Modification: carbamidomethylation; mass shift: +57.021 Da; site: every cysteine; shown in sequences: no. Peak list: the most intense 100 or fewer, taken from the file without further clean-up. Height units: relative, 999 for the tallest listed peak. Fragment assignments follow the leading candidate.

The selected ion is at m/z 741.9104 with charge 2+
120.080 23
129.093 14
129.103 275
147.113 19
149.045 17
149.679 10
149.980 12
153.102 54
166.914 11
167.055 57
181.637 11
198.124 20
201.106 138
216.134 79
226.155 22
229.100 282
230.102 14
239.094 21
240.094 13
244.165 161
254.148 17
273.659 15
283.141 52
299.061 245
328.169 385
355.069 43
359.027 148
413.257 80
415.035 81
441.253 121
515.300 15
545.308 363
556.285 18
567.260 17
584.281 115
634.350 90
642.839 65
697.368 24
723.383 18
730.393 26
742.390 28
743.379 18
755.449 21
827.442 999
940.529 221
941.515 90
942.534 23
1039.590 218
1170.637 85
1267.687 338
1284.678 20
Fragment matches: 147.113 = y1, 244.165 = y2, 545.308 = y5, 730.393 = y7, 827.442 = y8, 940.529 = y9, 1039.590 = y10, 1170.637 = y11, 1267.687 = y12, 634.350 = y12^2, 216.134 = b2, 129.103 = y1-18, 226.155 = y2-18, 198.124 = b2-18, 201.106 = int. PM-28, 229.100 = int. PM, 283.141 = int. PGQ, 328.169 = int. PMV, 441.253 = int. PMVL, 584.281 = int. PGQPGF, 120.080 = imm(F), 230.102 = int. PM iso1
ID: SKPMVLPGQPGFPK, 99%
Bond coverage: 9 of 13
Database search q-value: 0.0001

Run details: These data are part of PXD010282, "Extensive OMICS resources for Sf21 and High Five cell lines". The study's record names Spodoptera frugiperda and Trichoplusia ni. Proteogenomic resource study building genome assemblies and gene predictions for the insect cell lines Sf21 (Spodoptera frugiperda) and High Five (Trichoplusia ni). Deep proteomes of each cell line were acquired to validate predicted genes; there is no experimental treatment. The sample: strain: High Five; material: cells; extract: tryptic peptides, high pH reversed-phase prefractionated; method: MaxQuant Andromeda peak list, HCD FTMS. The proteins underwent trypsin digestion. Fragments with a clear isotope pattern were recalculated as singly charged ions.